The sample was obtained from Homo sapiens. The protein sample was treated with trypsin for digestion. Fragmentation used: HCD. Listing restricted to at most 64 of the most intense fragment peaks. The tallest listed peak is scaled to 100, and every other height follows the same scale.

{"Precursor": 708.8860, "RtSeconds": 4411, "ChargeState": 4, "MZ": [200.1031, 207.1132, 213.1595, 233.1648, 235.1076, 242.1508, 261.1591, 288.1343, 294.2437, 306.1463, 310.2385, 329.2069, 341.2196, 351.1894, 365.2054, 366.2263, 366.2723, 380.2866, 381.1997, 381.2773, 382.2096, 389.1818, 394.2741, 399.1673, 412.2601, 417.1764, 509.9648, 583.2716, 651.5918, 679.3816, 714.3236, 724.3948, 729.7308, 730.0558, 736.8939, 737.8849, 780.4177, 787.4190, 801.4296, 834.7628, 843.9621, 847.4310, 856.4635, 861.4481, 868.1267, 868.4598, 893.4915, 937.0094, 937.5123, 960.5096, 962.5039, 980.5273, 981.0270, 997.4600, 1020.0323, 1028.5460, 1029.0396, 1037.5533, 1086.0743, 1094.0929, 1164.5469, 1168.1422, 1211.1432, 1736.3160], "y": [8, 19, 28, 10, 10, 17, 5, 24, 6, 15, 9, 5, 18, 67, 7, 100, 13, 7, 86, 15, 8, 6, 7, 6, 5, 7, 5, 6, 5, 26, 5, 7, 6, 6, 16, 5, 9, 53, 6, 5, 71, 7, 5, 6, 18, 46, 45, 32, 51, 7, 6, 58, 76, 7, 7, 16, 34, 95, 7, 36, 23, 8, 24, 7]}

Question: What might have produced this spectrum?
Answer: VLQASFLNSSVLTDEELNRLRAQTK
Chance of being right: 99%

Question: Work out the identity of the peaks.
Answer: y11++ 679.3816, y12++ 736.8939, y13++ 787.4190, y14++ 843.9621, y15++ 893.4915, y16++ 937.0094, y17++ 980.5273, y18++ 1037.5533, y19++ 1094.0929, y19+++ 729.7308, y21++ 1211.1432, b2 213.1595, b3 341.2196, b4 412.2601, b9 960.5096, y18-H2O++ 1028.5460, y18-NH3++ 1029.0396, b8-NH3 856.4635, internal QA 200.1031, internal SF-CO 207.1132, internal FL-CO 233.1648, internal SF 235.1076, internal LQ 242.1508, internal FL 261.1591, internal ASF-H2O 288.1343, internal ASF 306.1463, y16++ iso1 937.5123, y17++ iso1 981.0270

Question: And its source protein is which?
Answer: Zinc fingers and homeoboxes protein 1 (ZHX1, Q9UKY1), residues 582 to 606.